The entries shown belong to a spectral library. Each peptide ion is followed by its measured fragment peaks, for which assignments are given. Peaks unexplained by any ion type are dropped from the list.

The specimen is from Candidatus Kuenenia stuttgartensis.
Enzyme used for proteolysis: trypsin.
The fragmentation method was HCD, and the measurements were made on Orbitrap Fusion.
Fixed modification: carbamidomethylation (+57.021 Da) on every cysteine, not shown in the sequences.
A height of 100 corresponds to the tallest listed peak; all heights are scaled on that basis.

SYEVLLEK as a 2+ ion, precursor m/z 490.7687
129.103	3	y1-18
130.087	2	y1-17
136.077	12	imm Y
147.114	5	y1
199.182	2	internal-LL-28
201.125	2	internal-EV-28
213.161	3	internal-VL
215.140	1	internal-LE-28
223.109	100	a2
227.177	2	internal-LL
229.120	7	internal-EV
243.135	3	internal-LE
251.104	12	b2
258.146	8	y2-18
265.120	2	internal-YE-28
276.157	11	y2
293.115	3	internal-YE
324.194	4	internal-EVL-18
326.245	1	internal-VLL
342.204	11	internal-EVL
356.220	2	internal-LLE
380.147	5	b3
389.242	13	y3
392.184	1	internal-YEV
455.289	4	internal-EVLL
502.326	13	y4
601.396	16	y5
712.428	8	y6-18
730.439	38	y6
893.503	2	y7
Confidence: high, 99%